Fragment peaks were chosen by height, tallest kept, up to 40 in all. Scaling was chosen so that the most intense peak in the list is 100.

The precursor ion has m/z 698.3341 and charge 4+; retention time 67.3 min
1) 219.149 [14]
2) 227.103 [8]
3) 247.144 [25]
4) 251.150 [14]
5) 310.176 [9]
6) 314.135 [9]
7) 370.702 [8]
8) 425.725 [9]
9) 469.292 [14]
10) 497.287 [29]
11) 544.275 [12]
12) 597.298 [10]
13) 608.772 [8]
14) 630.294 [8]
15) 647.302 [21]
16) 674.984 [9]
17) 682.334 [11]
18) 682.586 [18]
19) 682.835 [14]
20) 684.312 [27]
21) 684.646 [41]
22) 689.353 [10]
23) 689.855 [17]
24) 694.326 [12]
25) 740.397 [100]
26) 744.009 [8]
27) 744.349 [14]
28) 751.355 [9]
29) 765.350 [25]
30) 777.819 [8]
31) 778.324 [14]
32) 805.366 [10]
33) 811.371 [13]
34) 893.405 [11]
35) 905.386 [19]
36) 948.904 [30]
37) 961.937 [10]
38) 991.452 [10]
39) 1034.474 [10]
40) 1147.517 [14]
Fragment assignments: 310.18 [y2 +YK]; 544.28 [y4 +SF]; 740.40 [y6 +PV]; 370.70 [y6^2]; 751.36 [y11^2]; 1034.47 [y17^2]; 1147.52 [y19^2 +PE]; 765.35 [y19^3]; 247.14 [b2 +VF]; 497.29 [b4 +IH]; 893.41 [b15^2]; 961.94 [b16^2 +H]; 684.31 [b17^3 +Q]; 425.73 [y7-H2O^2]; 811.37 [y12-NH3^2]; 219.15 [a2]; 469.29 [a4]; 682.33 [prec-CH4SO^4]; 227.10 [internal PE]; 251.15 [internal IH]; 314.14 [internal PES]; 682.59 [prec-CH4SO^4 M+1]; 682.84 [prec-CH4SO^4 M+2]; 684.65 [b17^3 M+1]
Potential peptides:
1. VFIHPESPSTGHYWM[Oxidation]HQPVSFYK, probability 90%
Modifications: oxidation on M15
Calculated mass: 2789.3060 Da
Error: +0.4 ppm
Cleavages seen: 9 of 22
Protein: MAX gene-associated protein (MGA, Q8IWI9)
Location: 156-178
Measured neutral mass: 2789.307 Da

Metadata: The sample material stems from Homo sapiens. Conditions of this sample: strain: U2OS; treatment: hydroxyurea; time: 24 h; extract: His10-SUMO-2 conjugate purification (denaturing). Proteolytic enzyme: trypsin. Precursors were fragmented using HCD.